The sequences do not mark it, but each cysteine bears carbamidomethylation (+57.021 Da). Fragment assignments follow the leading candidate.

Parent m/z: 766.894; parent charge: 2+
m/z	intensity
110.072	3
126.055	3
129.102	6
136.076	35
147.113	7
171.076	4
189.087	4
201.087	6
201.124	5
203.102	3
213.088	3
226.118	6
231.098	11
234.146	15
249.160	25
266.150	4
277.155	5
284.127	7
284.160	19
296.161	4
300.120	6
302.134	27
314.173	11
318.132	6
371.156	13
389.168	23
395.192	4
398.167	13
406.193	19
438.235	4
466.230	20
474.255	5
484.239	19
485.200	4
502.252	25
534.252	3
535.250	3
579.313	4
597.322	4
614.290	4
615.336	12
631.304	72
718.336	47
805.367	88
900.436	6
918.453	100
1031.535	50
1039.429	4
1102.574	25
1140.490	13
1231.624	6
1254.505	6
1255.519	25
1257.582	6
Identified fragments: 147.113 is y(1) +K, 234.146 is y(2) +S, 406.193 is y(4) +GD, 534.252 is y(5) +Q, 631.304 is y(6) +P, 718.336 is y(7) +S, 805.367 is y(8) +S, 918.453 is y(9) +I, 1031.535 is y(10) +I, 1102.574 is y(11) +A, 1231.624 is y(12) +E, 201.124 is b(2) +LS, 502.252 is b(5) +TEA, 615.336 is b(6) +I, 129.102 is y(1)-H2O, 389.168 is y(4)-NH3, 900.436 is y(9)-H2O, 284.160 is b(3)-H2O, 484.239 is b(5)-H2O, 597.322 is b(6)-H2O, 474.255 is a(5), 171.076 is int. ST-H2O, 189.087 is int. ST, 201.087 is int. EA, 203.102 is int. TE-CO, 213.088 is int. TE-H2O, 226.118 is int. PQ, 231.098 is int. TE, 284.127 is int. TEA-H2O, 296.161 is int. EAI-H2O, 300.120 is int. STE-H2O, 302.134 is int. TEA, 314.173 is int. EAI, 318.132 is int. STE, 398.167 is int. PQGD, 485.200 is int. PQGDS
Top candidate: LSTEAIISSPQGDSK
Match confidence: 0.99
Modifications: none
Formula: C64H109N17O26
Monoisotopic mass: 1531.7730 Da
Bonds covered: 12 of 14
Organism: Solanum lycopersicum
Measured neutral mass: 1531.773 Da

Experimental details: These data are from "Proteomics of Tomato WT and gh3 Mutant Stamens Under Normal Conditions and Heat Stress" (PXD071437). Taxonomy: Solanum lycopersicum. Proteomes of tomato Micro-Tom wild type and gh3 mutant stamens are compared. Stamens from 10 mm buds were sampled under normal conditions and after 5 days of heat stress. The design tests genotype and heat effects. For digestion, trypsin was used. Measured on Q Exactive.